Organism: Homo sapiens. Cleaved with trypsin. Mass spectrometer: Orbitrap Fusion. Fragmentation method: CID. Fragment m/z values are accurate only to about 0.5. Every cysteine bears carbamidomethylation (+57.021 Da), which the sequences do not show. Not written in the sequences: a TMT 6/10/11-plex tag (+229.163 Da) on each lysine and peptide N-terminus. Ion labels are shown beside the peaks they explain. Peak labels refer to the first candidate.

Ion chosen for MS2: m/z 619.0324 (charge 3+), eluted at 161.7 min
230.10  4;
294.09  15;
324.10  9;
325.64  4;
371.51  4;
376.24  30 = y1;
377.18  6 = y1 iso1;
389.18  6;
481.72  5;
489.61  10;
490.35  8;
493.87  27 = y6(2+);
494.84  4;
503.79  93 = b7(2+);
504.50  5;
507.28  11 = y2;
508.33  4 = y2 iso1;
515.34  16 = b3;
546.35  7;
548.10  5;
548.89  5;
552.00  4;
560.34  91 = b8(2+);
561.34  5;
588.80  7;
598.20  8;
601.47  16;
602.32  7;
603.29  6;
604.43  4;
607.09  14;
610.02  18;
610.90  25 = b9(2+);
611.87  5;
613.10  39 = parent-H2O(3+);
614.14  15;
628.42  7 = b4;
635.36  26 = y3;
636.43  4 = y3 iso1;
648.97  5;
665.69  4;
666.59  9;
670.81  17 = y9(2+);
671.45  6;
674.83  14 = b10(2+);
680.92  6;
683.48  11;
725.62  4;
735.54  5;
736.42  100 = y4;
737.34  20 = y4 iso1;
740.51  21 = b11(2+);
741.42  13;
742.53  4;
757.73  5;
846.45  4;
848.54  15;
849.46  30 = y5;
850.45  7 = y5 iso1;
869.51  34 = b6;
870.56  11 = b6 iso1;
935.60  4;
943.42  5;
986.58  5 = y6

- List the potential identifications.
  #1 VADLLQHITQMK: high, 99%

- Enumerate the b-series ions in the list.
  b3, b4, b6, b7, b8, b9, b10 and b11.

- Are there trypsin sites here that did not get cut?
  None present.